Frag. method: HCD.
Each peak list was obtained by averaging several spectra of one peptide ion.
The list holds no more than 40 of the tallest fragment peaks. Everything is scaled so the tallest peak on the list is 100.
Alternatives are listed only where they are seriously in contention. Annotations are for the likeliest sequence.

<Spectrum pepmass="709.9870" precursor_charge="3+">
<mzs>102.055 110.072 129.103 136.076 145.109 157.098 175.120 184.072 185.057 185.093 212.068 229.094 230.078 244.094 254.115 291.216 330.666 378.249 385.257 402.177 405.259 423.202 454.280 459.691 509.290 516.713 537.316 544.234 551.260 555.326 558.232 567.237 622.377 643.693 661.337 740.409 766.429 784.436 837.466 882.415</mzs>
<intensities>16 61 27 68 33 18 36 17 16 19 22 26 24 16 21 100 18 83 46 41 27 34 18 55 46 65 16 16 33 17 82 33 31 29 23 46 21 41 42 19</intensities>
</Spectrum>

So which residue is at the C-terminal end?
Arginine [R].

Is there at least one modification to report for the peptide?
Yes. Modification(s): an iTRAQ 4-plex tag on the N-terminus and phosphorylation on S13.

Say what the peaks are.
b8-H2O^2	558.232
imm. Y	136.076
b7^2	516.713
imm. H	110.072
b6^2	459.691
y3	385.257
b5^2	402.177
y7-H3PO4	784.436
y1	175.120
b2	423.202
b8^2	567.237
intact tag	145.109
b3	551.260
int DN	230.078
y7	882.415
y4-H3PO4	454.280
y5-H3PO4	555.326
int DQ	244.094

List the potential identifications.
- (itraq4)-YDQHDDNTITQTS(ph)PIR [almost certain]

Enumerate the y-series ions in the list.
y1, y3 and y7.

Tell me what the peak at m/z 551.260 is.
m/z 551.260, ion b3, the first 3 residues (YDQ), charge 1+.

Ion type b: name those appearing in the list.
b2, b3, b5, b6, b7 and b8.